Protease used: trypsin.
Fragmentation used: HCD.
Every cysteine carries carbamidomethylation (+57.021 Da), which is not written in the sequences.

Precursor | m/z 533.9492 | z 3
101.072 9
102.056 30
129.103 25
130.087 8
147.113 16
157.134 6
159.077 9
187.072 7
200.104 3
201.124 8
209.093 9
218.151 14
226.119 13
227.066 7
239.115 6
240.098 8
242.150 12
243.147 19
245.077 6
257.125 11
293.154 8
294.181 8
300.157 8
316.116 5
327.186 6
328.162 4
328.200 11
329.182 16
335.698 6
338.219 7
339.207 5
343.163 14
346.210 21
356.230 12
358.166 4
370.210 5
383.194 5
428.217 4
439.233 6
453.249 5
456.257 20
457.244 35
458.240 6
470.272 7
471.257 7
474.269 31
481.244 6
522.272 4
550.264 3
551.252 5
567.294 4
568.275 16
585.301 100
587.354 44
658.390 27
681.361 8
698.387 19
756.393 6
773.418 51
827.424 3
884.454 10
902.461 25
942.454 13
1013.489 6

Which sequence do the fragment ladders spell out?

The precursor's neutral mass is 1598.826 Da, given m/z 533.9492 and charge 3+.

y series (read from the C-terminus; start 19.018, water plus a proton):
y1 147.113: +128.095 = K
y2 218.151: +71.038 = A
y3 346.210: +128.059 = Q
y4 474.269: +128.059 = Q
y5 587.354: +113.085 = L/I
y6 658.390: +71.036 = A
y7 773.418: +115.028 = D
y8 902.461: +129.043 = E
Spacing between the final y ion and MH+: 697.37 = an unread stretch

b ladder from the N-terminus, baseline proton = 1.007:
b2 243.147: +242.140 = a gap that fits E + L/I, or K + N (order open)
b3 356.230: +113.083 = L/I
b4 470.272: +114.042 = N
b5 585.301: +115.029 = D
b6 698.387: +113.086 = L/I
b7 827.424: +129.037 = E
b8 942.454: +115.030 = D
b9 1013.489: +71.035 = A

Sequence with mass gaps: (242.140 Da)LNDLEDALQQAK. Any L could be I.

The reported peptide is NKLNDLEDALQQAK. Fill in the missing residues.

The gap of 242.140 is NK, calculated 242.138.
The whole peptide comes to 1598.826 Da, against 1598.826 measured.

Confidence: near certain, 99%
Fragment matches: 585.30 -> b5 | 773.42 -> y7 | 587.35 -> y5 | 457.24 -> y4-NH3 | 474.27 -> y4 | 102.06 -> immonium E | 658.39 -> y6 | 902.46 -> y8 | 129.10 -> y1-H2O | 346.21 -> y3 | 456.26 -> y4-H2O | 243.15 -> b2 | 698.39 -> b6 | 329.18 -> y3-NH3 | 147.11 -> y1 | 568.28 -> b5-NH3 | 343.16 -> internal LND | 218.15 -> y2 | 226.12 -> b2-NH3 | 942.45 -> b8 | 356.23 -> b3 | 242.15 -> internal LQ | 257.13 -> internal QQ | 328.20 -> y3-H2O | 884.45 -> y8-H2O | 101.07 -> immonium Q | 159.08 -> internal DA-CO | 293.15 -> b5++ | 130.09 -> y1-NH3 | 294.18 -> y5++ | 201.12 -> y2-NH3 | 681.36 -> b6-NH3 | 300.16 -> internal DAL | 338.22 -> b3-H2O | 227.07 -> internal ED-H2O | 471.26 -> internal KLND | 470.27 -> b4 | 187.07 -> internal DA | 245.08 -> internal ED | 1013.49 -> b9 | 756.39 -> y7-NH3 | 370.21 -> internal LQQ | 339.21 -> b3-NH3 | 316.12 -> internal EDA | 453.25 -> b4-NH3 | 428.22 -> internal DALQ | 567.29 -> b5-H2O | 328.16 -> internal QQA | 200.10 -> internal QA | 827.42 -> b7